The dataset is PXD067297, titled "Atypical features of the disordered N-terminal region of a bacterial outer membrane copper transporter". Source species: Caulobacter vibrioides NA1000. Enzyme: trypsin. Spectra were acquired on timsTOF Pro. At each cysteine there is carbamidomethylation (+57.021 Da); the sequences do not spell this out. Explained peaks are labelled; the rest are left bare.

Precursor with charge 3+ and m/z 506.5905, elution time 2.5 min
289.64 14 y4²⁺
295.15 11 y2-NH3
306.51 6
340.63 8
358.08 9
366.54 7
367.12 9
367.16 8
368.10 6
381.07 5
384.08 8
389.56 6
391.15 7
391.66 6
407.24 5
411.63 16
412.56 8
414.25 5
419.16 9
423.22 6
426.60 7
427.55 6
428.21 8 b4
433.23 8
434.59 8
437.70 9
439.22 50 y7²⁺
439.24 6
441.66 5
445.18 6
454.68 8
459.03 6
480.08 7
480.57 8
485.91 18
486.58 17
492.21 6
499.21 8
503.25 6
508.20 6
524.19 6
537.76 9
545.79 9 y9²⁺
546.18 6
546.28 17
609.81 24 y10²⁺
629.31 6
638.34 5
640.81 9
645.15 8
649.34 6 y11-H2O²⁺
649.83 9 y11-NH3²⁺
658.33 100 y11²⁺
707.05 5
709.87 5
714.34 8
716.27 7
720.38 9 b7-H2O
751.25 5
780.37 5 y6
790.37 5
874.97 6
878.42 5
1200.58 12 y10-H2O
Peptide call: TTPQGRPTTHEHR - confident, 99%
Modifications: none
Precursor mass error: +0.1 ppm
Protein match: DUF2490 domain-containing protein (CCNA_01347, A0A0H3C723)
Residues: 105-117
Organism: Caulobacter vibrioides
Order not fixed by the main ion series: G5-R6, H10-R13